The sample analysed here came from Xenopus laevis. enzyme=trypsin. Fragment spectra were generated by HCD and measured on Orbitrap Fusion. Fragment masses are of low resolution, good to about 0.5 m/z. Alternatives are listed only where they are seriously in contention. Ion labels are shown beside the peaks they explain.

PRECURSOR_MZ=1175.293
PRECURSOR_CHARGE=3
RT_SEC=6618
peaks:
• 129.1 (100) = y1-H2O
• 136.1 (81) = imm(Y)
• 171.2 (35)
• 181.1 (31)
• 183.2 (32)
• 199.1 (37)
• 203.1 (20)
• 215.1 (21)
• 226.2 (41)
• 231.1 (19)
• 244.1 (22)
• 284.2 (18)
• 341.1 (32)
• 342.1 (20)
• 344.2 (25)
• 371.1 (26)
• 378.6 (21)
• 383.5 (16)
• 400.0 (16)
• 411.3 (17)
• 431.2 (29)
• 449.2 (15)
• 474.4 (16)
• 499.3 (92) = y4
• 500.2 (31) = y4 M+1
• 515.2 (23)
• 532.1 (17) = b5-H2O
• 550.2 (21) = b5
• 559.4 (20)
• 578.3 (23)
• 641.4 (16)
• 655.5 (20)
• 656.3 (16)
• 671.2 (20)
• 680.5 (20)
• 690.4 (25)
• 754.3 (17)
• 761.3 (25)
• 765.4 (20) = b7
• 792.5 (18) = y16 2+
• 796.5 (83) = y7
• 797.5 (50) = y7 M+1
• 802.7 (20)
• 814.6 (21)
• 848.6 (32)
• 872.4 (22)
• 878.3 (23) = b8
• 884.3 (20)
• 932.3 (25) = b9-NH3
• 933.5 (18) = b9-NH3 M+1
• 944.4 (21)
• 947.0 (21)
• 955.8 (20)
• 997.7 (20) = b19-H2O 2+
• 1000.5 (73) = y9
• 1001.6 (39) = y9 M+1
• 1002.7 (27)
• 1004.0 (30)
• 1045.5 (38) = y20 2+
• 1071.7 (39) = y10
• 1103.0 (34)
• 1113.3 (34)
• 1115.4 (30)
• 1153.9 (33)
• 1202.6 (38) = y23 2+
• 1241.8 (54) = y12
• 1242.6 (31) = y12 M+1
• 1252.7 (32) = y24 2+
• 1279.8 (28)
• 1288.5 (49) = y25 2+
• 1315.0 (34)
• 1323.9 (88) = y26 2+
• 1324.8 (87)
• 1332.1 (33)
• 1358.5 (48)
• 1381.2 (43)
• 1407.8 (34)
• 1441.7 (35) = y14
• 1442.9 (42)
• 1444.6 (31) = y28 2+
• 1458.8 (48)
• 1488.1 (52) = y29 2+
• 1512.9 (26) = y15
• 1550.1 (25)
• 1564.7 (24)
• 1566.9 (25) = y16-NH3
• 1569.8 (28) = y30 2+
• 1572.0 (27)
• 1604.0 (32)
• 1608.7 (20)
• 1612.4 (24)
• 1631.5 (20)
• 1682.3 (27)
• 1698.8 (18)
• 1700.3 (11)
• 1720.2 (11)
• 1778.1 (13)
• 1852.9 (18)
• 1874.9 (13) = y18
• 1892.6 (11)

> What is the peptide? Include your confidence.
GMPTYSQLAATSLLSQQYAASLGLAGFPSIPVRK
Confidence: secure, 99%

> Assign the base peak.
m/z 129.1 represents y1-H2O, namely the last residue (K), charge 1+ after loss of water.

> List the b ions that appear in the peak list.
b5, b7 and b8.